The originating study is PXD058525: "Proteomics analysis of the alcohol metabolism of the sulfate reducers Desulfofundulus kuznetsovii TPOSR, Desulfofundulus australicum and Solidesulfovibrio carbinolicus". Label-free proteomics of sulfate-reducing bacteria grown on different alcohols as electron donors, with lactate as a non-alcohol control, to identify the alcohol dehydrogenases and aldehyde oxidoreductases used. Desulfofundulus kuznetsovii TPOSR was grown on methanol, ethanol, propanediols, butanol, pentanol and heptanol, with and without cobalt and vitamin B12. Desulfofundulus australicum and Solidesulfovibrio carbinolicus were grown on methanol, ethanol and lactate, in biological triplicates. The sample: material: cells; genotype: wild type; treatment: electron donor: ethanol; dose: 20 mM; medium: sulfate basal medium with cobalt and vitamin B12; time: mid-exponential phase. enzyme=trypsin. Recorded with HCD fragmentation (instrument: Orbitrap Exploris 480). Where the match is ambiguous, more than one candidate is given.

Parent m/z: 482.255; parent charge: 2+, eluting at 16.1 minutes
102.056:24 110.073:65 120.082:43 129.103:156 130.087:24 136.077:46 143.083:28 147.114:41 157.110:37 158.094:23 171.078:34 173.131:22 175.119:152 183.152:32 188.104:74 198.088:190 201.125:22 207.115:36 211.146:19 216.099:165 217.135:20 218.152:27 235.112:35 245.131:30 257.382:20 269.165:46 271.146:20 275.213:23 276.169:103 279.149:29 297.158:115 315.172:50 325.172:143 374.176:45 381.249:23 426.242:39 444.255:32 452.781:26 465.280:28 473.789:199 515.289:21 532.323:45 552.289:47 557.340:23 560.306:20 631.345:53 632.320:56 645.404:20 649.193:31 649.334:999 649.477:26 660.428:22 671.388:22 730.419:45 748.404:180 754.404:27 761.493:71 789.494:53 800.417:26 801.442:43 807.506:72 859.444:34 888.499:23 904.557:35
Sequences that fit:
#1 NTVPFETR (leaning, 80%)
#2 something else (doubtful, 20%)
Neutral mass: 962.495 Da
Fragment assignments: 102.056 = imm. E, 120.082 = imm. F, 157.110 = y(1)-H2O, 158.094 = y(1)-NH3, 173.131 = internal-TV-CO, 175.119 = y(1), 188.104 = a(2), 198.088 = b(2)-H2O, 201.125 = internal-TV, 216.099 = b(2), 217.135 = internal-PF-CO, 245.131 = internal-PF, 276.169 = y(2), 297.158 = b(3)-H2O, 315.172 = b(3), 325.172 = y(5)²⁺, 374.176 = internal-PFE, 649.334 = y(5), 748.404 = y(6)